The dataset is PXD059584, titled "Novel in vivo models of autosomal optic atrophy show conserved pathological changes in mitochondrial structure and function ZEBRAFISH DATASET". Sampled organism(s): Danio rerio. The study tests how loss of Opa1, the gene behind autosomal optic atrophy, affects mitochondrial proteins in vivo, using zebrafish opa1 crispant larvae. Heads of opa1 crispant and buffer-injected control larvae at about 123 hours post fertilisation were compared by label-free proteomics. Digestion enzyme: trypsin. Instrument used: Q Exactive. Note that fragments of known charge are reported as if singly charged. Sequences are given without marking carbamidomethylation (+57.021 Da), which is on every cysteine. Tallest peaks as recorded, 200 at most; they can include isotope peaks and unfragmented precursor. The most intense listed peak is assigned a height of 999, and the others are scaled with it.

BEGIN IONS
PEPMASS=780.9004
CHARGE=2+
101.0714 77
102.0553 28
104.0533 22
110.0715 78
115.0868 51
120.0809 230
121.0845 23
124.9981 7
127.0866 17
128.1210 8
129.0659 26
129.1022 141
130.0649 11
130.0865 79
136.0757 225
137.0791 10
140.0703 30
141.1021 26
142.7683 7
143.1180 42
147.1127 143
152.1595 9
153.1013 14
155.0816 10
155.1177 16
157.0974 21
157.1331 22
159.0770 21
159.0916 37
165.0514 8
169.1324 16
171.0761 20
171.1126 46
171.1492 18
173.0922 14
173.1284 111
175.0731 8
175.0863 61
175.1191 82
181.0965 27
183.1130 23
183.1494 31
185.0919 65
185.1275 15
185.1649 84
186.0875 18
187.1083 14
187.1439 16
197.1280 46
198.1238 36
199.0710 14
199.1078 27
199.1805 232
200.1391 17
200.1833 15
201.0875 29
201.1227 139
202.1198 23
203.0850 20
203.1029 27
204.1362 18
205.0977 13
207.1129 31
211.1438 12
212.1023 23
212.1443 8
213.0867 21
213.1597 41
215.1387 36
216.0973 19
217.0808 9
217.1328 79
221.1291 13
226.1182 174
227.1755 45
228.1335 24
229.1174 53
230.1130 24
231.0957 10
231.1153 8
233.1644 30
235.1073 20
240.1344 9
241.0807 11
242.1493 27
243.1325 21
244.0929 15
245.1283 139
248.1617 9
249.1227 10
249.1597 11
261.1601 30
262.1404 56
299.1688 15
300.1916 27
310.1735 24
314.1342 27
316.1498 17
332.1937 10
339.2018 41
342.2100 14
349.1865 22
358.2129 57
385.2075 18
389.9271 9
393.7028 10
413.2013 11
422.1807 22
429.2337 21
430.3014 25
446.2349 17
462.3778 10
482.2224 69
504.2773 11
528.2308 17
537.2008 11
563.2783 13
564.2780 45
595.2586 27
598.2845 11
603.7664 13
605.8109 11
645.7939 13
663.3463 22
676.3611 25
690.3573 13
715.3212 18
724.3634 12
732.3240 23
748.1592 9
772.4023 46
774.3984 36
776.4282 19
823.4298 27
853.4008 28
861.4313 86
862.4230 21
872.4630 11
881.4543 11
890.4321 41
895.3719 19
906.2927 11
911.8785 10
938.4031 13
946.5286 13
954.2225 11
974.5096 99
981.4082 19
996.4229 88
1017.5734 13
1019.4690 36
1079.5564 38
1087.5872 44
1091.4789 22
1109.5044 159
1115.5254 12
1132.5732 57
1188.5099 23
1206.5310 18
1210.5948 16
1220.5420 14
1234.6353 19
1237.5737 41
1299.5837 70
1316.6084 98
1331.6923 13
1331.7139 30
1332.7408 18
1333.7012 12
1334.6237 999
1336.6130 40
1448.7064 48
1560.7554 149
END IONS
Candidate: SIVELEAEMLNGQK
Estimated probability: 0.90
PTMs: none; Theoretical neutral mass: 1559.7865 Da; Precursor mass error: -0.2 ppm; Matched intensity: 13%; Bonds covered: 8 of 13; Observed mass: 1559.786 Da; Order not shown by the fragments: S1-I2, L5-E6, A7-E8, M9-L10, G12-Q13
Fragment matches:
ion	m/z
Q immonium	101.0714
E immonium	102.0553
M immonium	104.0533
y(1)-H2O	129.1022
y(1)-NH3	130.0865
y(1)	147.1127
a(2)	173.1284
b(2)-H2O	183.1130
b(2)	201.1227
b(3)	300.1916
y(3)	332.1937
b(4)	429.2337
y(4)	446.2349
y(6)	690.3573
y(8)	890.4321
y(10)	1132.5732